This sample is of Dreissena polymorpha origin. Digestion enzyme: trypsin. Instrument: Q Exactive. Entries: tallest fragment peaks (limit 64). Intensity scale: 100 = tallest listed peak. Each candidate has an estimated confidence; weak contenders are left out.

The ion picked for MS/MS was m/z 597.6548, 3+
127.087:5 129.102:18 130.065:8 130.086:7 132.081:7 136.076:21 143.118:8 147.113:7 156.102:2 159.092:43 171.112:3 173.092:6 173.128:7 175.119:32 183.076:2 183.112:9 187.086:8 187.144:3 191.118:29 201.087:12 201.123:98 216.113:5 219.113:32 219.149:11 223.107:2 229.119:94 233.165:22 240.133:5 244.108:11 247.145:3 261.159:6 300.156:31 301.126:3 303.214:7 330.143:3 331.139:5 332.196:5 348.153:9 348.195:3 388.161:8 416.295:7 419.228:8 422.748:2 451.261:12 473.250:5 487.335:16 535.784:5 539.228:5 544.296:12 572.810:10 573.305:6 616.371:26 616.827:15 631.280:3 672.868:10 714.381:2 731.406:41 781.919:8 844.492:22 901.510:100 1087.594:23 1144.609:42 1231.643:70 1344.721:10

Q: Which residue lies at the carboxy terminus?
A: Arginine, written R.

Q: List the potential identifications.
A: VEAFISGWGLDEALKR
ID confidence: 99%
Competing matches: none in contention

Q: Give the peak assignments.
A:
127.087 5 ?
129.102 18 ?
130.065 8 ?
130.086 7 ?
132.081 7 ?
136.076 21 ?
143.118 8 internal GL-CO
147.113 7 ?
156.102 2 ?
159.092 43 imm(W)
171.112 3 internal GL
173.092 6 internal EA-CO
173.128 7 ?
175.119 32 y1
183.076 2 internal EA-H2O
183.112 9 ?
187.086 8 ?
187.144 3 ?
191.118 29 internal AF-CO
201.087 12 internal EA
201.123 98 a2
216.113 5 internal GW-CO
219.113 32 internal AF
219.149 11 ?
223.107 2 ?
229.119 94 b2
233.165 22 internal FI-CO
240.133 5 ?
244.108 11 internal GW
247.145 3 ?
261.159 6 internal FI
300.156 31 b3
301.126 3 ?
303.214 7 y2
330.143 3 internal EAF-H2O
331.139 5 internal SGW
332.196 5 internal AFI
348.153 9 internal EAF
348.195 3 ?
388.161 8 internal SGWG
416.295 7 y3
419.228 8 internal AFIS
422.748 2 y7 2+
451.261 12 y8 2+
473.250 5 ?
487.335 16 y4
535.784 5 y9-NH3 2+
539.228 5 ?
544.296 12 y9 2+
572.810 10 y10 2+
573.305 6 ?
616.371 26 y5
616.827 15 ?
631.280 3 ?
672.868 10 y12 2+
714.381 2 y6-NH3
731.406 41 y6
781.919 8 y14 2+
844.492 22 y7
901.510 100 y8
1087.594 23 y9
1144.609 42 y10
1231.643 70 y11
1344.721 10 y12

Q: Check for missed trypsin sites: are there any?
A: Cleavage was missed after K15, for a total of 1.

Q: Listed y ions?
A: y1, y2, y3, y4, y5, y6, y7, y8, y9, y10, y11, y12 and y14.